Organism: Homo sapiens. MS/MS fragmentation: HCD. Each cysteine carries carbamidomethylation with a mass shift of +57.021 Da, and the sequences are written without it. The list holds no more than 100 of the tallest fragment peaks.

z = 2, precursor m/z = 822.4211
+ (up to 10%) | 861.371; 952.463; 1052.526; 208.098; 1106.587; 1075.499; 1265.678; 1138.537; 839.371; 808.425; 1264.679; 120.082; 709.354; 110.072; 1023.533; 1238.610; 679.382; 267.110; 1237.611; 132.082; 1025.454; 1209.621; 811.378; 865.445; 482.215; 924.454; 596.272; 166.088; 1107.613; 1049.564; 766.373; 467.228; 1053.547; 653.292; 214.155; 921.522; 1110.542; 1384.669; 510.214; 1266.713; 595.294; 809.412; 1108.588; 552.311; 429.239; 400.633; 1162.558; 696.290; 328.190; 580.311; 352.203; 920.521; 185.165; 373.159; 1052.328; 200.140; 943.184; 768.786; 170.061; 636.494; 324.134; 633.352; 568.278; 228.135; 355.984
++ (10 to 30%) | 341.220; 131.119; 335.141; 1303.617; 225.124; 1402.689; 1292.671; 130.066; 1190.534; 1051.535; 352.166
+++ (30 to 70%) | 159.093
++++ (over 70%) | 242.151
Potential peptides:
* LQVLDTLHEGWWF (high, 99%)
Chemical formula: C80H110N18O20
Bonds covered: 10 of 12
Source protein: Tyrosine-protein kinase FRK (FRK, P42685)
Location: 69-81
Neutral mass: 1642.828 Da
Order not shown by the fragments: L1-Q2, T6-L7
Marked peaks: 166.088 (y(1)), 352.166 (y(2)), 861.371 (y(6)), 1075.499 (y(8)), 1190.534 (y(9)), 1303.617 (y(10)), 1402.689 (y(11)), 242.151 (b(2)), 341.220 (b(3)), 920.521 (b(8)), 1049.564 (b(9)), 1106.587 (b(10)), 1292.671 (b(11)), 1384.669 (y(11)-H2O), 225.124 (b(2)-NH3), 552.311 (b(5)-NH3), 214.155 (a(2)), 1264.679 (a(11)), 200.140 (internal-QV-CO), 228.135 (internal-QV), 267.110 (internal-HE), 324.134 (internal-HEG), 328.190 (internal-VLD), 429.239 (internal-VLDT), 467.228 (internal-DTLH), 510.214 (internal-HEGW), 110.072 (immonium H), 120.082 (immonium F), 159.093 (immonium W), 1265.678 (a(11) iso1)